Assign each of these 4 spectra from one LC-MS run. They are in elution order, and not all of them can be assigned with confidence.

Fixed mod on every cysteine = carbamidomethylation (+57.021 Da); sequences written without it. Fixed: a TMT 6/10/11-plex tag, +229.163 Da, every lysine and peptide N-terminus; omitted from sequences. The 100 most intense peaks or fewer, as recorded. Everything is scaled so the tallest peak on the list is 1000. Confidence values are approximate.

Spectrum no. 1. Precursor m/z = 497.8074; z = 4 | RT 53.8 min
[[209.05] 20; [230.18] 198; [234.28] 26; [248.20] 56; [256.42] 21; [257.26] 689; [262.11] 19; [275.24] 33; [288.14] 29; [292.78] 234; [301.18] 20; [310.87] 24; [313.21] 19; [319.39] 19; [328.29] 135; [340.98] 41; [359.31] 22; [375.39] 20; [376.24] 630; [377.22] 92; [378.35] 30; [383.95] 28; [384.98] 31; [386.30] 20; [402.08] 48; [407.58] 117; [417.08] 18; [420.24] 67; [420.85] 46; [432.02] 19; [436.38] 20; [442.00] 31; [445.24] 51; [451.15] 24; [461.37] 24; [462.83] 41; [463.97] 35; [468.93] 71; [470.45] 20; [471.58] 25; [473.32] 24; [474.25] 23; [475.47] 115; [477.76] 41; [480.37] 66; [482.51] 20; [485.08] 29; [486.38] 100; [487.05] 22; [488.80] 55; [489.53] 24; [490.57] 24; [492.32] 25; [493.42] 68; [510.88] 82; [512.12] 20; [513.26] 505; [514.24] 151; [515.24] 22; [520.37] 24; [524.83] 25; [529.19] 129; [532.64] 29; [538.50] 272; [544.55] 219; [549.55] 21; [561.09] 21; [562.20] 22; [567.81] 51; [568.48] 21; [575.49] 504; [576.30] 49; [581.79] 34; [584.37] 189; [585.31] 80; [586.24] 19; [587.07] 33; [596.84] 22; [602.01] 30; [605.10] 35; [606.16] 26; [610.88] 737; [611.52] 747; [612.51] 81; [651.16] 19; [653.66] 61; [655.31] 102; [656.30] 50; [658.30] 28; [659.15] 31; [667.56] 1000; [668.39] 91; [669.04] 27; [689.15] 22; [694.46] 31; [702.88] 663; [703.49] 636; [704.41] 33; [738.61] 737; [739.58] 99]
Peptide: none found
Observed mass: 1987.200 Da

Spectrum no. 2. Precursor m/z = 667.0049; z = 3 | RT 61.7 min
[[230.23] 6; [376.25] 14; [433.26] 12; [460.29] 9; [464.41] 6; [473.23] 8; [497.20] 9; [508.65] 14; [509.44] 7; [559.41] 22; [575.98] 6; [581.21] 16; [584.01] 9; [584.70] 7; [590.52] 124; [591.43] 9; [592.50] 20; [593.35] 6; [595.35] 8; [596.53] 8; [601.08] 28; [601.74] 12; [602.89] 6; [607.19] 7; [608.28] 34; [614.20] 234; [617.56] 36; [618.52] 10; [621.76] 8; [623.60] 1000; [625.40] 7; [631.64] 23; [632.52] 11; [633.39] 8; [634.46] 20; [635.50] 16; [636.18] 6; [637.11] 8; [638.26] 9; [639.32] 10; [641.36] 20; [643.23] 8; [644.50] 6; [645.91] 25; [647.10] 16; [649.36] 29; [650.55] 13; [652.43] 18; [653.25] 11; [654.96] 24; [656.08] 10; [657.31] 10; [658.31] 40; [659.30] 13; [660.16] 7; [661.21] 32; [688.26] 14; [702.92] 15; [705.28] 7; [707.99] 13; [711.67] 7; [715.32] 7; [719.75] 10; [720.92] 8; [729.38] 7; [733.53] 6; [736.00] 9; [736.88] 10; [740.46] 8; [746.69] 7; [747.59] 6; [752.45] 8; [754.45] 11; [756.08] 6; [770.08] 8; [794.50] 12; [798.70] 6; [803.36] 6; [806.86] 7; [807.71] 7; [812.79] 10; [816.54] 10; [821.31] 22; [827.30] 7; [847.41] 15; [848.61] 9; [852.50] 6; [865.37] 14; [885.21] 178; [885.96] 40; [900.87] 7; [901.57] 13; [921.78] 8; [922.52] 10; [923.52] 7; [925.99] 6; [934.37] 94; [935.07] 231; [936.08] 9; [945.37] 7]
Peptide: DGEVVSEATQQ[+0.9840]QHEVL (confidence 45%); or DGEVVSEATQQQ[+0.9840]HEVL (confidence 25%); or DGEVVSEATQ[+0.9840]QQHEVL (confidence 5%)
Same sequence; the site is what is uncertain.
Observed mass: 1997.993 Da
Peak labels (best match): {"559.41": "b9²⁺", "592.50": "y10²⁺", "608.28": "y5-NH3", "614.20": "b10-H2O²⁺", "623.60": "b10²⁺", "661.21": "p-H2O³⁺", "885.21": "b14²⁺", "934.37": "b15²⁺"}

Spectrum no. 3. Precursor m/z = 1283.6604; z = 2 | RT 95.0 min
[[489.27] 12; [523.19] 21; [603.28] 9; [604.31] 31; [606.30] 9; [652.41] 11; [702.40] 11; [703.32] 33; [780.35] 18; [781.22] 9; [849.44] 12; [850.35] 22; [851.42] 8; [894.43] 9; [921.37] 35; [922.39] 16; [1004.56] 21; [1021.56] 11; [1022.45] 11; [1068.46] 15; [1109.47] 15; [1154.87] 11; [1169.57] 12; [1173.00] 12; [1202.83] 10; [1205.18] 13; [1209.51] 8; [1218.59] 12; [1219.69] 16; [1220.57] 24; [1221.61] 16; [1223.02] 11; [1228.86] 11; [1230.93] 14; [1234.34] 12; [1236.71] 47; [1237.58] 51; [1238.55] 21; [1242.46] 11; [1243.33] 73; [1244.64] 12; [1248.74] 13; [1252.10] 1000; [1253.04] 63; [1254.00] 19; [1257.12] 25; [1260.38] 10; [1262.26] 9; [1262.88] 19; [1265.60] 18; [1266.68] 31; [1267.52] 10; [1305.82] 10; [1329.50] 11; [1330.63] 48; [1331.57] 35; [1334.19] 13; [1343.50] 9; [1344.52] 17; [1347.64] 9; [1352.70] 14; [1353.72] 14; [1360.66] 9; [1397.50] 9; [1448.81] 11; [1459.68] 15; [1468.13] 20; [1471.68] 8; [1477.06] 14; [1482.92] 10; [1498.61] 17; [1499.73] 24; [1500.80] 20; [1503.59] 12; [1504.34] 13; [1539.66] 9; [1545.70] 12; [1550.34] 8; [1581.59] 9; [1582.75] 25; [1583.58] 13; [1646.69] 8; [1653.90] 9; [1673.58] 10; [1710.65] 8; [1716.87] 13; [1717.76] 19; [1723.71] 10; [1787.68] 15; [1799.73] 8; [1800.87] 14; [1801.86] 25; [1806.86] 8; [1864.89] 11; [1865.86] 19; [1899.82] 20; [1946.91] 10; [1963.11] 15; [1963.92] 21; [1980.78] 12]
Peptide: ATSN[+0.9840]VFAM[+15.9949]FDQSQIQEFK (confidence 85%)
PTMs: deamidation on N4 and oxidation on M8
Molecular formula: C109[13C]8H178N24[15N]2O36S
Error: +9.2 ppm
Observed mass: 2565.306 Da
Peak labels: {"523.19": "y2", "604.31": "b4", "703.32": "b5", "850.35": "b6", "851.42": "b6+i", "921.37": "b7", "922.39": "b7+i", "1004.56": "y6-NH3", "1236.71": "y8", "1330.63": "b10", "1331.57": "b10+i"}

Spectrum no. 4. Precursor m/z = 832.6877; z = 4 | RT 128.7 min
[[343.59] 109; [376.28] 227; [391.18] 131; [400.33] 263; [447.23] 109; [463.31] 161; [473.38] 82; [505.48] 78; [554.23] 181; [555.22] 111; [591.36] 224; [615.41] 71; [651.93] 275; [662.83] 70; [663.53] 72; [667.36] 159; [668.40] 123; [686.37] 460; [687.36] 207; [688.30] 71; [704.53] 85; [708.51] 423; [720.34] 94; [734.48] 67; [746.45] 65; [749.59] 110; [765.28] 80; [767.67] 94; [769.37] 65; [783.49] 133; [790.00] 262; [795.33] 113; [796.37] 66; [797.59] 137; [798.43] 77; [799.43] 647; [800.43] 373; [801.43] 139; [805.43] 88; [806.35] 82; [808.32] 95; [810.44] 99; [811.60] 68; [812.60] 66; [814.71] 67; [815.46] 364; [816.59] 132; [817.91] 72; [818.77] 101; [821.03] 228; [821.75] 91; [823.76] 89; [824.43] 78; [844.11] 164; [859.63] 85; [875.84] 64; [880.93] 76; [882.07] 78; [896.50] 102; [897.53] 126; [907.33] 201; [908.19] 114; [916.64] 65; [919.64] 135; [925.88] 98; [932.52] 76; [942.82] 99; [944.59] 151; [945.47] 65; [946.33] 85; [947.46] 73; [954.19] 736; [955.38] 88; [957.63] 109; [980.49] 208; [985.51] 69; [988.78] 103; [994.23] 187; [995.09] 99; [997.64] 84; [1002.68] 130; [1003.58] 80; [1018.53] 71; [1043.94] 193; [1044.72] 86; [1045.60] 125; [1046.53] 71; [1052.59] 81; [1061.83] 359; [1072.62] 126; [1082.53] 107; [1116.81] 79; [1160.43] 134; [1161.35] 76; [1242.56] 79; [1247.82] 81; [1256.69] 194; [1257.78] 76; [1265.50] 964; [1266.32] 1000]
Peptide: GCPAALPLSN[+0.9840]LYETLGVVGSTTTQLYTDR (confidence 90%)
PTMs: deamidation on N10
Molecular formula: C143[13C]4H236N35[15N]O49S
Error: +9.3 ppm
Protein: Transforming growth factor-beta-induced protein ig-h3 (TGFBI, Q15582)
Protein's organism: Homo sapiens
Observed mass: 3326.722 Da
Peak labels: {"391.18": "y3", "447.23": "b2", "554.23": "y4", "615.41": "b4", "667.36": "y5", "686.37": "b5", "687.36": "b5+i", "749.59": "y14²⁺", "795.33": "y6", "796.37": "y6+i", "799.43": "b6", "800.43": "b6+i", "859.63": "b14²⁺", "896.50": "y7 or b7", "944.59": "b16²⁺", "980.49": "y8-NH3", "997.64": "y8", "1002.68": "y18²⁺", "1116.81": "y20²⁺", "1160.43": "y21²⁺", "1242.56": "y11", "1265.50": "y23²⁺"}

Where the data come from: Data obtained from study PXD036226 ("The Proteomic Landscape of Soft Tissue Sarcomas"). The analysed material came from Homo sapiens. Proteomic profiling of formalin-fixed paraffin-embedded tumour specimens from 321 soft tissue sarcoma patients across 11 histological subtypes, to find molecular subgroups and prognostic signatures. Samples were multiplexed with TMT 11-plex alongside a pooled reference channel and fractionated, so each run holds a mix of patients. Sample conditions: material: formalin-fixed paraffin-embedded tumour tissue; clinical group: soft tissue sarcoma; mixed: 10 sarcoma patient samples plus pooled reference; fraction: high-pH fraction 05. The proteins had been digested by trypsin. The measurements used Orbitrap Fusion Lumos as the mass spectrometer and CID for fragmentation. Fragments were measured at unit resolution, so match them within 0.5 m/z.